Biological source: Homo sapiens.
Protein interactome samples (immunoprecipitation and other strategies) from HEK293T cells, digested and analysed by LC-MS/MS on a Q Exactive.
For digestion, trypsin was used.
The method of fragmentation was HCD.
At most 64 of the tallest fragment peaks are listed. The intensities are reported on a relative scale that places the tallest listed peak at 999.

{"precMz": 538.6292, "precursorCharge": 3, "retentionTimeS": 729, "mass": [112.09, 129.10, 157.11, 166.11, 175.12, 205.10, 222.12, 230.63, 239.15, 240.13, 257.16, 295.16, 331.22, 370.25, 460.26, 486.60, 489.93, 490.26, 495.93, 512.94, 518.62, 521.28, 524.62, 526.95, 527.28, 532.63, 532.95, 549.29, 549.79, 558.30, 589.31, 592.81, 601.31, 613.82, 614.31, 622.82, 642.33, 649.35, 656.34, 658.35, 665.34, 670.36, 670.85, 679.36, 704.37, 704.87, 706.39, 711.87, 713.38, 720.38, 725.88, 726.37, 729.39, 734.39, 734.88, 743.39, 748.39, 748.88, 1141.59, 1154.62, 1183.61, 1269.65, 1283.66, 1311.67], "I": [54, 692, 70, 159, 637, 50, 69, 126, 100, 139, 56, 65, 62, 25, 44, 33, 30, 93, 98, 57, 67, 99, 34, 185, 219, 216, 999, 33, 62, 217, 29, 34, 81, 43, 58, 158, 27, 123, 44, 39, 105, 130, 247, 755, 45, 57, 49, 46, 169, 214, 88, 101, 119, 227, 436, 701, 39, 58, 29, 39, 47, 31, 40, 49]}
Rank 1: KQLELRQEEERR
Confidence: 99%
Other candidates: none found
PTMs: none
Theoretical neutral mass: 1612.8645 Da
Error: +0.8 ppm
Cleavages seen: 8 of 11
Protein: Non-POU domain-containing octamer-binding protein (NONO, Q15233)
Protein positions: 338-349
Organism: Homo sapiens
Order taken from the database: L5-E8
What each peak is:
| m/z | ion |
|---|---|
| 112.09 | immonium R-NH3 |
| 157.11 | y1-H2O |
| 166.11 | y2(2+) |
| 175.12 | y1 |
| 222.12 | y3-NH3(2+) |
| 230.63 | y3(2+) |
| 239.15 | b2-H2O |
| 240.13 | b2-NH3 |
| 257.16 | b2 |
| 295.16 | y4(2+) |
| 331.22 | y2 |
| 370.25 | b3 |
| 460.26 | y3 |
| 495.93 | y11(3+) |
| 532.63 | parent-H2O(3+) |
| 532.95 | parent-NH3(3+) |
| 549.29 | y8-H2O(2+) |
| 549.79 | y8-NH3(2+) |
| 558.30 | y8(2+) |
| 589.31 | y4 |
| 613.82 | y9-H2O(2+) |
| 614.31 | y9-NH3(2+) |
| 622.82 | y9(2+) |
| 642.33 | b10(2+) |
| 670.36 | y10-H2O(2+) |
| 670.85 | y10-NH3(2+) |
| 679.36 | y10(2+) |
| 711.87 | b11-NH3(2+) |
| 720.38 | b11(2+) |
| 734.39 | y11-H2O(2+) |
| 734.88 | y11-NH3(2+) |
| 743.39 | y11(2+) |
| 1154.62 | b9 |
| 1283.66 | b10 |